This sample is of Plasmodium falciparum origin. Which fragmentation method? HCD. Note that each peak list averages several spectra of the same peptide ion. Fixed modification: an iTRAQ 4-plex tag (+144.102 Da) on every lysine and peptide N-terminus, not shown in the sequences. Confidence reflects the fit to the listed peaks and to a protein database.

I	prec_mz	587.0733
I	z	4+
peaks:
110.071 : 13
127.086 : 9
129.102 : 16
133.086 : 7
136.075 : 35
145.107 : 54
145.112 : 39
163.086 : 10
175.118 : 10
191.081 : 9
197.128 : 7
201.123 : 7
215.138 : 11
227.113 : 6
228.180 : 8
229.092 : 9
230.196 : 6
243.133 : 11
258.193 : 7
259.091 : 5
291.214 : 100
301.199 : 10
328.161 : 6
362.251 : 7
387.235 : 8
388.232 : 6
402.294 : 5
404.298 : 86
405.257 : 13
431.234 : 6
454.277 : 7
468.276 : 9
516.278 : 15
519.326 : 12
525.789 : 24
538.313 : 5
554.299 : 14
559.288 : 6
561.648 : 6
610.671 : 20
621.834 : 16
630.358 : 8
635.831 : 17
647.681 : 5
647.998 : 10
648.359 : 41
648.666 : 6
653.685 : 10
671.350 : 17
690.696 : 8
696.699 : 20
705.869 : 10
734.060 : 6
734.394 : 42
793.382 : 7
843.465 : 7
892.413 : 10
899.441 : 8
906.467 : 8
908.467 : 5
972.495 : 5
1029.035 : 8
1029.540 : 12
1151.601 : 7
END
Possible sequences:
- IEEFKDGYALSREDIK, 99%
Modified residues: only the fixed ones; Explained intensity: 55%
Explained peaks:
y1 +K 291.214
y2 +I 404.298
y3 +D 519.326
y8²⁺ 538.313
y11²⁺ +DGY 705.869
y12³⁺ +K 561.648
y13³⁺ +F 610.671
y14³⁺ +E 653.685
y15³⁺ +E 696.699
b1 +I 258.193
b2 +E 387.235
b3 +E 516.278
b5²⁺ +FK 468.276
b6²⁺ +D 525.789
b7²⁺ +G 554.299
b8²⁺ +Y 635.831
b9²⁺ +A 671.350
b14³⁺ 647.998
y4-H2O 630.358
a1 230.196
internal LS 201.123
internal EE 259.091
internal KD 388.232
immonium Y 136.075
intact tag 145.107